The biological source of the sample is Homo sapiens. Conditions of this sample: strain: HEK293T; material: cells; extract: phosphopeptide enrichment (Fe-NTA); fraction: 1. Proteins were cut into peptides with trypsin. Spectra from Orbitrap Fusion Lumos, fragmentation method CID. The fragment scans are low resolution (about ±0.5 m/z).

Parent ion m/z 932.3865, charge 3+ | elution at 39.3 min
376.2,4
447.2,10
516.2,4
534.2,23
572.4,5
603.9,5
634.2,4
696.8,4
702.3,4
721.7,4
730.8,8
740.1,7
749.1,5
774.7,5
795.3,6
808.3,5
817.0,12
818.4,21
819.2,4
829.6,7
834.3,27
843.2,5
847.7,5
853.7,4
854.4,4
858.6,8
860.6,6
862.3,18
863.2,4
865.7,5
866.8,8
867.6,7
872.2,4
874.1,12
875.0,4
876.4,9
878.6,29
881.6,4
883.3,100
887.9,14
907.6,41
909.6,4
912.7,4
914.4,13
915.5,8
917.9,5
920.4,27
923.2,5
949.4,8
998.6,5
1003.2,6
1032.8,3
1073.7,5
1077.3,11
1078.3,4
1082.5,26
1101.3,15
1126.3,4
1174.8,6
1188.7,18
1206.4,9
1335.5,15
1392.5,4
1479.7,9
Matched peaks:
a6	834.3
y5	534.2
b6	862.3
y10	1101.3
b10	1335.5
b8	1077.3
y4	447.2
b9	1206.4
b12	1479.7
b15++	876.4
b7	949.4
y14++	730.8
y15++	795.3
b17++	998.6
b11	1392.5
y5-H2O	516.2
b4	634.2
b8 isotope	1078.3
b6 isotope	863.2
Candidate: [+229.1629]-GTMDDISQEEGSSQGEDS[+79.9663]VSGSQR
Match probability: 85%
Other possibilities: [+229.1629]-GTMDDISQEEGSSQGEDSVS[+79.9663]GSQR (10%)
Modifications: a TMT 6/10/11-plex tag on the N-terminus and phosphorylation on S18
Chemical formula: C102[13C]4H173N31[15N]O52PS
Precursor mass error: -2.2 ppm
Intensity explained: 28%
Backbone bonds with an ion: 13 of 23
Protein match: Structural maintenance of chromosomes protein 1A (SMC1A, Q14683)
Location: 945-968
Measured neutral mass: 2794.138 Da
Residues the ladder does not order: G1-D4, D5-I6, S13-Q14, E16-D17, S18-V19, G21-R24